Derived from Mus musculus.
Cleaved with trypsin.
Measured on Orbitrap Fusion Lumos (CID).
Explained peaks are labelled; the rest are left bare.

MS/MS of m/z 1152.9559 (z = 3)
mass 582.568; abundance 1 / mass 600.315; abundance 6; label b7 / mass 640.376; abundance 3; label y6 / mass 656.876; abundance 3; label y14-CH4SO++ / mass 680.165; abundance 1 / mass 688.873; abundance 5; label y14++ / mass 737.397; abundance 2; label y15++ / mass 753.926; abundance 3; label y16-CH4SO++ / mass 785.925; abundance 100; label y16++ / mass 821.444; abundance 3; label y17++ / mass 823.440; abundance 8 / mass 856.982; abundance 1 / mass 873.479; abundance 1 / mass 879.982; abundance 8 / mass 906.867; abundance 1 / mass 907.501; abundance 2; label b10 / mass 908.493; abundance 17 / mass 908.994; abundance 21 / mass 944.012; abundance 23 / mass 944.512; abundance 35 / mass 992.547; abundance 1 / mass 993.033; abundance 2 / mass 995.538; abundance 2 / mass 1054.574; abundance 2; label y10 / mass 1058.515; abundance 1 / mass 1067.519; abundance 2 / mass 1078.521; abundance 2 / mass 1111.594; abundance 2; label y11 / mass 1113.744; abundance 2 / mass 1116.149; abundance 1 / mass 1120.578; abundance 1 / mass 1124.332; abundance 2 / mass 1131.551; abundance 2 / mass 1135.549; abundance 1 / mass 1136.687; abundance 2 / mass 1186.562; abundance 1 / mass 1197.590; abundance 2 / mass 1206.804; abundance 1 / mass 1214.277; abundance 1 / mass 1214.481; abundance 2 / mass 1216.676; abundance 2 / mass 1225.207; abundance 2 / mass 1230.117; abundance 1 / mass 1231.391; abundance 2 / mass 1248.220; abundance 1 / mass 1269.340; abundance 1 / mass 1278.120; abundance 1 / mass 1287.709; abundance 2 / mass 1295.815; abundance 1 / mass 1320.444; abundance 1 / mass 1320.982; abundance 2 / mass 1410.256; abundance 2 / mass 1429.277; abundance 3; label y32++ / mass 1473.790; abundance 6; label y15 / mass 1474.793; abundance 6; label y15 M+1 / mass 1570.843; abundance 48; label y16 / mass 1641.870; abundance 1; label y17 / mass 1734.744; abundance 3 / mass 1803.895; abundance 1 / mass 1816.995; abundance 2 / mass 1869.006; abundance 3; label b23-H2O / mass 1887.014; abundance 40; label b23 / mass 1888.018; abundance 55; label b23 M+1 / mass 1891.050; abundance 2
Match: GAGGFPLPPLSPGGGAVAAALGAPPPPAGPGM[Oxidation]LPSPALR
Probability correct: 60%
Precursor neutral mass: 3455.846 Da